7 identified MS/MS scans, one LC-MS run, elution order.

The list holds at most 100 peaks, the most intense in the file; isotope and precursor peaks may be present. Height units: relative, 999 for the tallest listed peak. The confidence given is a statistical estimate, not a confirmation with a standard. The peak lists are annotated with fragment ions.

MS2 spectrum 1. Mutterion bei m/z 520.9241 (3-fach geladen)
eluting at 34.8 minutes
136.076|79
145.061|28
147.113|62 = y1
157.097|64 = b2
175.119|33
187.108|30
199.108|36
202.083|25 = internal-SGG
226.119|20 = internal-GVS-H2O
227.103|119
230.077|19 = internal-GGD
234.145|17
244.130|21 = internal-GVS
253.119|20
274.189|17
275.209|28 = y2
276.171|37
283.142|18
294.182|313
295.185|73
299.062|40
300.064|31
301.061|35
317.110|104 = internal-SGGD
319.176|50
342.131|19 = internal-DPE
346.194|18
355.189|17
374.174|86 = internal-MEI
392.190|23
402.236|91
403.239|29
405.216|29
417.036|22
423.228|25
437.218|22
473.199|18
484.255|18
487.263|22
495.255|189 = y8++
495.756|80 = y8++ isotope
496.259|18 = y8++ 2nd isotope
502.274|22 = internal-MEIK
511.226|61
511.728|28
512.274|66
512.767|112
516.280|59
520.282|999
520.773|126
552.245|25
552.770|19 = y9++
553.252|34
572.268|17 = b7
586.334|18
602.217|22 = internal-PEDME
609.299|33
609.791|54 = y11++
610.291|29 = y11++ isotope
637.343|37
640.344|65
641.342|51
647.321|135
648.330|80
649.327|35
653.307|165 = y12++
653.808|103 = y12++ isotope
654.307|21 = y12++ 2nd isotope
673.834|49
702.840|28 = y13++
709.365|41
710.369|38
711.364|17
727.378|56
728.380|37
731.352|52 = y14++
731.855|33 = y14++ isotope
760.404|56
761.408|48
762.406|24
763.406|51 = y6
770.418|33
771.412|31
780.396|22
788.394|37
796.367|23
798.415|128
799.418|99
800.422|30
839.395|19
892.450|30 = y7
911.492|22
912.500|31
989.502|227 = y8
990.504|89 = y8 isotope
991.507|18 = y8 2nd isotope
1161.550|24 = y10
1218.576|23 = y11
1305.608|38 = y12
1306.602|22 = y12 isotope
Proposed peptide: VGVSGGDPEDMEIKK
Reliability: 0.99
Other candidates: n/a
Probably mixed in: RPISADSAIMNPASK, charge 3, m/z 519.94; its peaks: 234.145 is y2 | 402.236 is y4 | 516.280 is y5 | 640.344 is b6 | 647.321 is y6 | 727.378 is b7 | 760.404 is y7 | 798.415 is b8 | 911.492 is b9

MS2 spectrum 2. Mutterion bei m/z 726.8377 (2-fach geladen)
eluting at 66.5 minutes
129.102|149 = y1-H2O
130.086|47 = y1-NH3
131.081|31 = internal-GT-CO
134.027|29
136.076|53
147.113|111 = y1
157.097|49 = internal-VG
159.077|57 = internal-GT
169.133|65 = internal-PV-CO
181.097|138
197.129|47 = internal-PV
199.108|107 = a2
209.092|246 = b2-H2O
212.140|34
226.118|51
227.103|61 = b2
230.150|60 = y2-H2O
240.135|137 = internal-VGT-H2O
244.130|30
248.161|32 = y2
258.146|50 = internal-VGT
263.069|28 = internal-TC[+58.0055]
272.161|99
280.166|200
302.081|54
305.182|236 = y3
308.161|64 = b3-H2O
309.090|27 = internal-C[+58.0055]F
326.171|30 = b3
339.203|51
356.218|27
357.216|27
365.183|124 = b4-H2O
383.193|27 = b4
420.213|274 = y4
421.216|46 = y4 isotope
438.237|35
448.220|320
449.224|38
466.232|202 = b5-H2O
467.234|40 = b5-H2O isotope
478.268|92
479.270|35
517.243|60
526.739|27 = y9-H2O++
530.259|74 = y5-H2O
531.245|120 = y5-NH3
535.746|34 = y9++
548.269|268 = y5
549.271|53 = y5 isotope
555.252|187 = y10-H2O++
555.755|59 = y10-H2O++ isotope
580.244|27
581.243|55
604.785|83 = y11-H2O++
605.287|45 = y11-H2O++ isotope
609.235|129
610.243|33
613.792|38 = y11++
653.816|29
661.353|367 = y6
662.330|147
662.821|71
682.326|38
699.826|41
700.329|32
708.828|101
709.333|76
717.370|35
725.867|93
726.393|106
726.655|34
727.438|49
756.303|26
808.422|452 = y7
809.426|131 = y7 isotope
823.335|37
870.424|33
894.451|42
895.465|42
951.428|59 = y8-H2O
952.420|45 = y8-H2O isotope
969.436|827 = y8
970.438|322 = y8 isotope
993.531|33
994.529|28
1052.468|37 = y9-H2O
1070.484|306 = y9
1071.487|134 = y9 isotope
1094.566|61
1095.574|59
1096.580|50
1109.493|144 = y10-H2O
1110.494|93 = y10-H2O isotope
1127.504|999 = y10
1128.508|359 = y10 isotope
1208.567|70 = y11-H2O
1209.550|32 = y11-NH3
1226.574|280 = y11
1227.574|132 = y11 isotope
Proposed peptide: EPVGTC[+58.0055]FLQDGTK
Reliability: 0.90
Other candidates: n/a

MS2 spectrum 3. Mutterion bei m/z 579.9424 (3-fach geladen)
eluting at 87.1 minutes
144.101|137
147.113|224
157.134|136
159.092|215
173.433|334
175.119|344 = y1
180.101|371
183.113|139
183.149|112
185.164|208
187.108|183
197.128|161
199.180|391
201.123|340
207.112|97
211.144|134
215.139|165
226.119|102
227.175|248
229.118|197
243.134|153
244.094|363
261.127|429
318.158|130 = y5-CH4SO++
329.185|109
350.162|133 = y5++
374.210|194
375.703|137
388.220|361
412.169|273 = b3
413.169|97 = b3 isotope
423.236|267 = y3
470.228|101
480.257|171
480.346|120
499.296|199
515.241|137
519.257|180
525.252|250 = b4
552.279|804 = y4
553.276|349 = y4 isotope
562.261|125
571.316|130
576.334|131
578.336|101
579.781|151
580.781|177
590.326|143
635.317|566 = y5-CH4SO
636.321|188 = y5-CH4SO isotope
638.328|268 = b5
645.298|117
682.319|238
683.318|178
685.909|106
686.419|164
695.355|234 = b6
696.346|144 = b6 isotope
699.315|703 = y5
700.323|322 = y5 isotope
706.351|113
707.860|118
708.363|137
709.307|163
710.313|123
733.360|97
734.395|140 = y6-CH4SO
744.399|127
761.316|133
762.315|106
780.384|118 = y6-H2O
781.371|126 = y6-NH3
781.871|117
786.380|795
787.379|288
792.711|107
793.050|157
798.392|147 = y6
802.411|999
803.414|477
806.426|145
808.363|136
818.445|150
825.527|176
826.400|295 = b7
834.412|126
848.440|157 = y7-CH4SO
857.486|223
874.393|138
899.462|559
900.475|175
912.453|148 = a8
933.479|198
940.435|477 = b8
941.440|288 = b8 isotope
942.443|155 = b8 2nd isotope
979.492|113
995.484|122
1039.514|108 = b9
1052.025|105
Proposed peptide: LC[+58.0055]HLLGMNVM[+15.9949]EFTR
Reliability: 0.90
Other candidates: n/a

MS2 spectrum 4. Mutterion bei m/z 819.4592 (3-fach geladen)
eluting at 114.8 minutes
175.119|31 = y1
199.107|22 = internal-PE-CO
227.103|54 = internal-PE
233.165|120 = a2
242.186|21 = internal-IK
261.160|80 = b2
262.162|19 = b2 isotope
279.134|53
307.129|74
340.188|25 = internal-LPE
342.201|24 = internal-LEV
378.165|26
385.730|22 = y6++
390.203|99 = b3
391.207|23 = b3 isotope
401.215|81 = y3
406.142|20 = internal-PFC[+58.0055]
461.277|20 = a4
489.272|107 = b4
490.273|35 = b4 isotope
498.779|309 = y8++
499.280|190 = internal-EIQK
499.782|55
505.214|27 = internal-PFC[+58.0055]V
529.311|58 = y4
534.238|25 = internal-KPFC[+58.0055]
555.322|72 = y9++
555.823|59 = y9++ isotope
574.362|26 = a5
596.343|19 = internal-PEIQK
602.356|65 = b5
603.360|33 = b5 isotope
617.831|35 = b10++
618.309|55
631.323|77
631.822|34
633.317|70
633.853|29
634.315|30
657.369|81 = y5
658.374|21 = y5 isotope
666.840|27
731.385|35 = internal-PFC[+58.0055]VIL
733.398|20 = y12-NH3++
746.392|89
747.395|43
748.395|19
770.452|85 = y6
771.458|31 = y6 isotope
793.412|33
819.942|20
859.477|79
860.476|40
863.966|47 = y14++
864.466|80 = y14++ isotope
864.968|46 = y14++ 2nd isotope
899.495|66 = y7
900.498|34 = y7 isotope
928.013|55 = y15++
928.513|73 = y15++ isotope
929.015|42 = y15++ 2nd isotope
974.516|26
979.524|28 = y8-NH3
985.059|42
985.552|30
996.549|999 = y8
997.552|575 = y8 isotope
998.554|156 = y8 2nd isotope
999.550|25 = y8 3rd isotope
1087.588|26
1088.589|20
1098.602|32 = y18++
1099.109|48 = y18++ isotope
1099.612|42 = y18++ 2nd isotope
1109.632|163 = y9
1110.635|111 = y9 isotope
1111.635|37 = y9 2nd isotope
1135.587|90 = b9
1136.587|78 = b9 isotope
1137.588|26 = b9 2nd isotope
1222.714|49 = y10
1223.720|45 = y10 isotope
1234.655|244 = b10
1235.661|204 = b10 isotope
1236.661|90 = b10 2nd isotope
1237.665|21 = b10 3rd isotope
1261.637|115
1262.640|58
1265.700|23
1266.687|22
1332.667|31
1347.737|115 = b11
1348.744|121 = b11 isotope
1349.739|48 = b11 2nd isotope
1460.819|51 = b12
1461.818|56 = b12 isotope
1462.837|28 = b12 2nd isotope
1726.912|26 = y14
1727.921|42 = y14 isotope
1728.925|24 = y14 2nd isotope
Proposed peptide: FLEVIKPFC[+58.0055]VILPEIQKPER
Reliability: 0.90
Other candidates: n/a

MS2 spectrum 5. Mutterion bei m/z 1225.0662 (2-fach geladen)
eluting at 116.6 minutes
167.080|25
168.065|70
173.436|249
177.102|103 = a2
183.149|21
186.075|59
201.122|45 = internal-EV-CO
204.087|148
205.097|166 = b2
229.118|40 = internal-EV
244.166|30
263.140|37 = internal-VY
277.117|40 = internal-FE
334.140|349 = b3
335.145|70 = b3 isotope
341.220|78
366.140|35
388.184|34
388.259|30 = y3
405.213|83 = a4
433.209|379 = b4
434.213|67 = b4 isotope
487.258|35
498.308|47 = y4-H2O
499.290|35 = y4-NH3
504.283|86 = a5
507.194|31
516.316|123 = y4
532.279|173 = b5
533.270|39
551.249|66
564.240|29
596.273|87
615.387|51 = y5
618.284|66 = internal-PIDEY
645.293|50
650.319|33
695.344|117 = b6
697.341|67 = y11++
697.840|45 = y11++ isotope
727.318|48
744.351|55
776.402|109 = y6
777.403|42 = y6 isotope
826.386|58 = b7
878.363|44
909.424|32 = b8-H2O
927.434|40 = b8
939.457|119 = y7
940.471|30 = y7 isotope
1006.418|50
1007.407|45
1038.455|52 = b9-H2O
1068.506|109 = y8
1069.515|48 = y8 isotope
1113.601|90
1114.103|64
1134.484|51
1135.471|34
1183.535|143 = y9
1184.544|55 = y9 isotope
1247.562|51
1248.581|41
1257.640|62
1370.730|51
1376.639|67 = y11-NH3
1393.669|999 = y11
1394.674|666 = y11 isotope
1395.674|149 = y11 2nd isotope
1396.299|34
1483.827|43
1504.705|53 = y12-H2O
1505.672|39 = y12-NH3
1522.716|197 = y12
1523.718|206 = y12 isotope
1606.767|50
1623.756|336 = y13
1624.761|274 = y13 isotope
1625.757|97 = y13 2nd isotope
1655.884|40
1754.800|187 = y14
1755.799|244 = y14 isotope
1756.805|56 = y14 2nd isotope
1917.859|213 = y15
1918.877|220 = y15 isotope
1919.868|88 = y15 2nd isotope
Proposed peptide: GFEVVYMTEPIDEYC[+58.0055]VQQLK
Reliability: 0.90
Other candidates: n/a

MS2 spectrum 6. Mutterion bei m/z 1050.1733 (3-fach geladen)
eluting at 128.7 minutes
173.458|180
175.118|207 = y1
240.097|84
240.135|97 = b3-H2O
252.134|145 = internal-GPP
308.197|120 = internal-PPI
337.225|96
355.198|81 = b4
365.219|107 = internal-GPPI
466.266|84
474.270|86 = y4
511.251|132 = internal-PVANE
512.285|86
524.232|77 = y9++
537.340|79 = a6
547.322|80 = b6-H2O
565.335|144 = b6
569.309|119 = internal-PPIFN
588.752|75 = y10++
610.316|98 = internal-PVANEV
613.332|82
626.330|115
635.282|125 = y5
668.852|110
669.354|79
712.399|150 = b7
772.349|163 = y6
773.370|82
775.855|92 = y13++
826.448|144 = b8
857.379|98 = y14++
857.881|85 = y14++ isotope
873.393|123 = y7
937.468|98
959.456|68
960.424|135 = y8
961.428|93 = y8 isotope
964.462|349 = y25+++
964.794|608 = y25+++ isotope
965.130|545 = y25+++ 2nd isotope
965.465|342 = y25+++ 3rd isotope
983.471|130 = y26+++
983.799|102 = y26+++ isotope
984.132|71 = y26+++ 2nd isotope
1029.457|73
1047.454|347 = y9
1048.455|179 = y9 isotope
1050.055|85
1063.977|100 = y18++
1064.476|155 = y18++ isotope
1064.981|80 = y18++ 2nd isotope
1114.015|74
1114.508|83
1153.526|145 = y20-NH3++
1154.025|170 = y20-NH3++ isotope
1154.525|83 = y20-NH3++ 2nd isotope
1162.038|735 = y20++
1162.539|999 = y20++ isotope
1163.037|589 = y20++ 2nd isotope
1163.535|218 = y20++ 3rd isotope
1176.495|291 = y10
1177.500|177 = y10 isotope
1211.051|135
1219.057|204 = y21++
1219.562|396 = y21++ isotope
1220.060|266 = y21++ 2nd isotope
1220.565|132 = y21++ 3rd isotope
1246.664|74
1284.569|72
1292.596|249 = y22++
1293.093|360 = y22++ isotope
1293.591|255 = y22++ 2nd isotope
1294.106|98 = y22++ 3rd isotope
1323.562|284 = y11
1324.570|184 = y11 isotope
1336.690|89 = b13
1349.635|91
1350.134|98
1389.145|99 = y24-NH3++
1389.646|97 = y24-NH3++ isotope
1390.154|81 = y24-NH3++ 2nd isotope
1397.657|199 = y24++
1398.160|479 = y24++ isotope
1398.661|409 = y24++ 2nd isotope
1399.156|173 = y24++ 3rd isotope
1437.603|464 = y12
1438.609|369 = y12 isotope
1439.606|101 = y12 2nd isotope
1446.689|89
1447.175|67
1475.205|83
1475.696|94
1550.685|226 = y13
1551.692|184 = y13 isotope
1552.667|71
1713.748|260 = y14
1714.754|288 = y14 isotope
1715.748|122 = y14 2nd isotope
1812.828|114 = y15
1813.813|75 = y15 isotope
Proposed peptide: VTGPPIFNPVANEVYLNFESSTHC[+58.0055]LADR
Reliability: 0.90
Other candidates: n/a

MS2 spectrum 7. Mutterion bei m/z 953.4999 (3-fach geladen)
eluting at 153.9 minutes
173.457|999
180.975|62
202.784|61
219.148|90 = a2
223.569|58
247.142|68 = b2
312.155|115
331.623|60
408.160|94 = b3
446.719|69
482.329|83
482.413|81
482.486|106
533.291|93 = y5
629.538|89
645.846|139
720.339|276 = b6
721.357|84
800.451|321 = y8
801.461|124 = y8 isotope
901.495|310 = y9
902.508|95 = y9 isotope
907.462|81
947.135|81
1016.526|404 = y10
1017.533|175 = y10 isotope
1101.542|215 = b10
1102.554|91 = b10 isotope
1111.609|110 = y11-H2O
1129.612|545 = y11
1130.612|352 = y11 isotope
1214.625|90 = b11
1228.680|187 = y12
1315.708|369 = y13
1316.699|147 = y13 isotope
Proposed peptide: FVC[+58.0055]AQLPNAVLESISVIDTPGILSGEK
Reliability: 0.90
Other candidates: n/a

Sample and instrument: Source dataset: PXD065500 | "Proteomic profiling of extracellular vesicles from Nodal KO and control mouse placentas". Origin (species): Mus musculus. Sample conditions: material: placental extracellular vesicles; time: embryonic day 10.5; extract: size exclusion chromatography EVs, gel band. Digested with trypsin. What were the spectra measured on? Orbitrap Fusion.